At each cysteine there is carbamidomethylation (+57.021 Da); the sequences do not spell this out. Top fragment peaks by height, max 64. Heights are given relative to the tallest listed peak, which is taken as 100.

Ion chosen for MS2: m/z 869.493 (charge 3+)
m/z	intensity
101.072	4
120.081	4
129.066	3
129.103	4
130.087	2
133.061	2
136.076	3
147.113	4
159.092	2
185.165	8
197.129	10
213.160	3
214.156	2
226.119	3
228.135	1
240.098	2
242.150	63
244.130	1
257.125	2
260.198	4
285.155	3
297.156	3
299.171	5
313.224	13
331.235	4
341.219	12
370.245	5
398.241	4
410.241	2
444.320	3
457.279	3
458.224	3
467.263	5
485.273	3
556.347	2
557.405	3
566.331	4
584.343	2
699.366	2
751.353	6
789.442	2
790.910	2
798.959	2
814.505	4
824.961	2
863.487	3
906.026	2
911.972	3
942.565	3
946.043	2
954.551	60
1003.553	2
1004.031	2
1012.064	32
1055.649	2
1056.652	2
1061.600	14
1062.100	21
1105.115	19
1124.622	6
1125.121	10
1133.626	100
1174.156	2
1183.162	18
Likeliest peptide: GALVGSVDPTLREQQLQQELLALK, 0.99
PTMs: none; Molecular formula: C114H196N32O37; Calculated mass: 2605.4439 Da; Explained intensity: 89%; Bonds covered: 17 of 23; Source protein: Histone deacetylase 5 (HDAC5, Q9UQL6); Taxon: Homo sapiens; Order not shown by the fragments: G1-A2, T10-L11, R12-Q15, Q18-E19
Peak labels:
101.072	4	a_2
120.081	4	unknown
129.066	3	b_2
129.103	4	y_1-H2O
130.087	2	y_1-NH3
133.061	2	unknown
136.076	3	unknown
147.113	4	y_1
159.092	2	unknown
185.165	8	int LV-CO
197.129	10	unknown
213.160	3	int LV
214.156	2	a_3
226.119	3	int VGS-H2O
228.135	1	unknown
240.098	2	unknown
242.150	63	b_3
244.130	1	int VGS
257.125	2	int QQ
260.198	4	y_2
285.155	3	unknown
297.156	3	unknown
299.171	5	unknown
313.224	13	y_3-H2O
331.235	4	y_3
341.219	12	b_4
370.245	5	a_5
398.241	4	b_5
410.241	2	unknown
444.320	3	y_4
457.279	3	a_6
458.224	3	unknown
467.263	5	b_6-H2O
485.273	3	b_6
556.347	2	a_7
557.405	3	y_5
566.331	4	b_7-H2O
584.343	2	b_7
699.366	2	b_8
751.353	6	unknown
789.442	2	unknown
790.910	2	unknown
798.959	2	y_13++
814.505	4	y_7
824.961	2	unknown
863.487	3	precursor-H2O+++
906.026	2	y_15++
911.972	3	unknown
942.565	3	y_8
946.043	2	y_16-NH3++
954.551	60	y_16++
1003.553	2	y_17-NH3++
1004.031	2	unknown
1012.064	32	y_17++
1055.649	2	y_9
1056.652	2	y_9 M+1
1061.600	14	y_18++
1062.100	21	y_18++ M+1
1105.115	19	y_19++
1124.622	6	y_20-H2O++
1125.121	10	y_20-NH3++
1133.626	100	y_20++
1174.156	2	unknown
1183.162	18	y_21++

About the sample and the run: The biological material was derived from Homo sapiens. The sample: strain: U2OS; material: cells; method: Q Exactive HF; fraction: F5. Digestion: trypsin. The spectra were recorded with HCD fragmentation.